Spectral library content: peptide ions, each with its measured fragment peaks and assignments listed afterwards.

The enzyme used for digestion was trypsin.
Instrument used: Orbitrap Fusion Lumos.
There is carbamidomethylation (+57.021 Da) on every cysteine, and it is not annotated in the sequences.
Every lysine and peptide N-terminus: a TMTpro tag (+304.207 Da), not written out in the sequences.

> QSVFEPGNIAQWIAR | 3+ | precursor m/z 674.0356
> 744.414=100 y6
> 619.373=99 b3
> 1125.615=84 y10
> 895.483=69 b5
> 520.304=65 b2
> 766.440=61 b4
> 269.124=39 PGN internal
> 1028.563=38 y9
> 120.081=38 F immonium
> 226.829=28
> 433.273=26 b1
> 591.379=25 a3
> 857.499=24 y7
> 502.294=23 b2-H2O
> 226.813=23
> 545.319=23 y4
> 601.362=21 b3-H2O
> 971.540=20 y8
> 867.488=17 a5
> 563.311=16 y10++
> 277.118=16 FE internal
> 354.213=15
> 175.119=15 y1
> 359.239=12 y3
> 1108.590=12 y10-NH3
> 754.399=11
> 738.446=11 a4
> 246.156=10 y2
> 382.209=10 PGNI internal
> 305.214=9 cleaved tag
> 451.321=9
> 554.799=8 y10-NH3++
> 1011.534=8 y9-NH3
> 155.081=8 PG internal
> 638.847=7
> 492.309=7 a2
> 618.374=7
> 241.130=7
> 386.181=6 AQW internal
> 388.288=6
Probability: 0.99